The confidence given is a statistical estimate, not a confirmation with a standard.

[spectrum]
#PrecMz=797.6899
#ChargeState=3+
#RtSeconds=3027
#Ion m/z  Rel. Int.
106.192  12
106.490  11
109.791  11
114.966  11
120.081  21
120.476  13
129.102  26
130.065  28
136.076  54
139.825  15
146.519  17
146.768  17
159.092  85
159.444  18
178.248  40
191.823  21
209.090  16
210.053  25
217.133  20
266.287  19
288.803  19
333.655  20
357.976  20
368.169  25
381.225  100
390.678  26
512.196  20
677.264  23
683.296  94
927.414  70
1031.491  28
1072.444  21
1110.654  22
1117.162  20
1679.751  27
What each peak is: 120.08 imm. F; 129.10 y1-18; 136.08 imm. Y; 159.09 imm. W; 368.17 b3; 381.23 y3; 390.68 b6^2; 683.30 b5; 927.41 b7
Candidate: (+26.02)-HGFWEPFWSVNM(+15.99)SEYAPHK, probability 30%; or (+26.02)-HGFWEPFW(+15.99)SVNMSEYAPHK, probability 5%; or another sequence or form, probability 65%
The site of the modification is ambiguous.
Neutral mass: 2390.048 Da

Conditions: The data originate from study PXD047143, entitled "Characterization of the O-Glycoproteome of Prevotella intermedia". Taxon: Prevotella intermedia ATCC 25611 = DSM 20706. Experimental condition: strain: ATCC 25611. Digestion enzyme: trypsin. MS instrument: Orbitrap Fusion Lumos.